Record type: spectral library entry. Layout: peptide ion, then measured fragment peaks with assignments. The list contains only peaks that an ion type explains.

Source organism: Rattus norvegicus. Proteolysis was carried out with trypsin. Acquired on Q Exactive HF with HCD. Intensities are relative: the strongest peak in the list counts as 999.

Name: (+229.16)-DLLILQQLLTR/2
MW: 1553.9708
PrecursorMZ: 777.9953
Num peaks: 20
101.072 241 immonium Q
175.119 739 y(1)
230.171 999 tag ion
259.140 223 y(2)-NH3
345.197 807 b(1)
430.289 183 a(2)
458.282 543 b(2)
571.365 682 b(3)
684.456 625 b(4)
758.452 272 y(6)
768.980 216 parent-H2O 2+
797.530 429 b(5)
871.536 447 y(7)
925.595 233 b(6)
984.626 520 y(8)
1053.656 223 b(7)
1097.710 333 y(9)
1166.734 201 b(8)
1210.796 375 y(10)
1279.813 155 b(9)
Estimated confidence: near certain, 99%

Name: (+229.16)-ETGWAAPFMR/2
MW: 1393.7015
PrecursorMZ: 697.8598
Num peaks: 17
104.053 110 immonium M
120.081 240 immonium F
158.092 114 y(1)-NH3
175.119 687 y(1)
230.171 999 tag ion
331.218 153 a(1)
359.213 324 b(1)
533.254 199 y(4)-NH3
550.278 102 y(4)
675.370 95 a(4)
692.358 157 y(6)
703.364 130 b(4)
774.400 282 b(5)
845.437 397 b(6)
935.461 138 y(8)
1036.506 212 y(9)
1089.557 96 b(8)
Estimated confidence: near certain, 99%